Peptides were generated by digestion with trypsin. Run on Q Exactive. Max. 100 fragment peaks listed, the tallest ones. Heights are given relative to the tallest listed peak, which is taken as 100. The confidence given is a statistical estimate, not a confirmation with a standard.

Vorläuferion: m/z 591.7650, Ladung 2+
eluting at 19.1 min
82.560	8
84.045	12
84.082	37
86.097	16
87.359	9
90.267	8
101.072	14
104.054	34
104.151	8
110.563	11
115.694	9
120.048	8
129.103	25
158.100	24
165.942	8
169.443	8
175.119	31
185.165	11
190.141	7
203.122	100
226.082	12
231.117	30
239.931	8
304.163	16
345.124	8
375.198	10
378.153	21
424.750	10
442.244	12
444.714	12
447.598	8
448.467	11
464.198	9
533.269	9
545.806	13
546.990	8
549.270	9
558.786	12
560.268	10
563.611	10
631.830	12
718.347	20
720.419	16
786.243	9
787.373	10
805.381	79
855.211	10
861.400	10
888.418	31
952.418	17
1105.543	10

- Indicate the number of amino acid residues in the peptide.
  The peptide has 11 residues.

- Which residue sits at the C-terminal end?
  It is arginine (R).

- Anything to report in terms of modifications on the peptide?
  Yes. Mods: oxidation on M3.

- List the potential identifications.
  MVM[+15.9949]SQGGTAER (prob. 99%)

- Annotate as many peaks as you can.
  84.05 [imm(E-H2O)], 101.07 [imm(Q)], 104.05 [imm(M)], 175.12 [y1+], 203.12 [a2+], 231.12 [b2+], 304.16 [y2+], 375.20 [y3+], 378.15 [b3+], 533.27 [y5+], 718.35 [y7+], 787.37 [y8-H2O+], 805.38 [y8+], 888.42 [y9-CH4SO+], 952.42 [y9+]

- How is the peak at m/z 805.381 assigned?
  Ion y8+ is the peak at m/z 805.381: the last 8 residues (SQGGTAER), charge 1+.